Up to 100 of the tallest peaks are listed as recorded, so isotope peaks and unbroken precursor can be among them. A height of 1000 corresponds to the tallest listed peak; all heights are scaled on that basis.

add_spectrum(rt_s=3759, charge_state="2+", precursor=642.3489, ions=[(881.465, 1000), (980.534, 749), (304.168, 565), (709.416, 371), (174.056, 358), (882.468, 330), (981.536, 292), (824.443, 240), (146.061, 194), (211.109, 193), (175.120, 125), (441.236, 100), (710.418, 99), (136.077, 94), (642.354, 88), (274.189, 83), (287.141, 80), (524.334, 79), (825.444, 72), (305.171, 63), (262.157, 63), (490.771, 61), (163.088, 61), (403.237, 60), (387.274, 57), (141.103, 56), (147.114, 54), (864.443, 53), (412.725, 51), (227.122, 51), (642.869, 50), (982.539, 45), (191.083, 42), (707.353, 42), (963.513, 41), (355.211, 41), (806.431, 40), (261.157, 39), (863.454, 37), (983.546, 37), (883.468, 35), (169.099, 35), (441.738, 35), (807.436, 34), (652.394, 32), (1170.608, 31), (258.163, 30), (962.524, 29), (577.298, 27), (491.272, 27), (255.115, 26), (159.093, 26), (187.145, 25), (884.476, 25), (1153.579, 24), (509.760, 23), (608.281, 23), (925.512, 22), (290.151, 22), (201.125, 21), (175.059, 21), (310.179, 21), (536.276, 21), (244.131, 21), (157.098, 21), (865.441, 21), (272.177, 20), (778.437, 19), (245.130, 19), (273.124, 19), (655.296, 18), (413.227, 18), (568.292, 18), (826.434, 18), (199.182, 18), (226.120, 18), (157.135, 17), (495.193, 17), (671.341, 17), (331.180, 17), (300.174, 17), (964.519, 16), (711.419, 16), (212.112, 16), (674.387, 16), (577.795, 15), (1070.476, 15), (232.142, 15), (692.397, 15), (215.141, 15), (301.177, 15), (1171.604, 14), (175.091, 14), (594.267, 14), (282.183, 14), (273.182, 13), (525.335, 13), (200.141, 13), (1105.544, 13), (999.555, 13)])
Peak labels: 175.120 -> y1 +R | 274.189 -> y2 +V | 387.274 -> y3 +I | 524.334 -> y4 +H | 824.443 -> y7 +NGE | 412.725 -> y7^2+ | 881.465 -> y8 +G | 441.236 -> y8^2+ | 980.534 -> y9 +V | 490.771 -> y9^2+ | 1170.608 -> y10 +W[+3.9949] | 304.168 -> b2 +LW[+3.9949] | 403.237 -> b3 +V | 806.431 -> y7-18 | 863.454 -> y8-18 | 864.443 -> y8-17 | 962.524 -> y9-18 | 963.513 -> y9-17 | 1153.579 -> y10-17 | 577.298 -> y10-17^2+ | 642.354 -> precursor^2+ | 157.098 -> int VG | 262.157 -> int W[+3.9949]V-28 | 290.151 -> int W[+3.9949]V | 159.093 -> immonium W | 305.171 -> b2 isotope | 413.227 -> y7^2+ isotope | 441.738 -> y8^2+ isotope | 491.272 -> y9^2+ isotope | 525.335 -> y4 isotope | 577.795 -> y10-17^2+ isotope | 807.436 -> y7-18 isotope | 825.444 -> y7 isotope | 865.441 -> y8-17 isotope | 882.468 -> y8 isotope | 883.468 -> y8 2nd isotope | 884.476 -> y8 3rd isotope | 964.519 -> y9-17 isotope | 981.536 -> y9 isotope | 982.539 -> y9 2nd isotope | 983.546 -> y9 3rd isotope | 1171.604 -> y10 isotope
What it could be:
* LW[+3.9949]VGNGEHIVR (0.90)
Chemical formula: C57H90N18O16
Precursor mass error: +3.9 ppm
Explained intensity: 65%
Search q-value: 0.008
From protein: Uncharacterized protein (A0A8R1WFA7)
Residues: 84-94
Organism: Bombyx mori
Neutral mass: 1282.683 Da
Order not fixed by the main ion series: N5-E7

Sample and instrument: The sample derives from Bombyx mori. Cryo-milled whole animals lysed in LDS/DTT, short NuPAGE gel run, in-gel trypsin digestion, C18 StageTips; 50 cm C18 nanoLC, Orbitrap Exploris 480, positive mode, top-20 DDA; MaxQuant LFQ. Conditions of this sample: material: whole animal; time: egg, freshly laid (white); stage: egg. Digestion was done with trypsin. How were the spectra acquired? On Orbitrap Exploris 480, using HCD.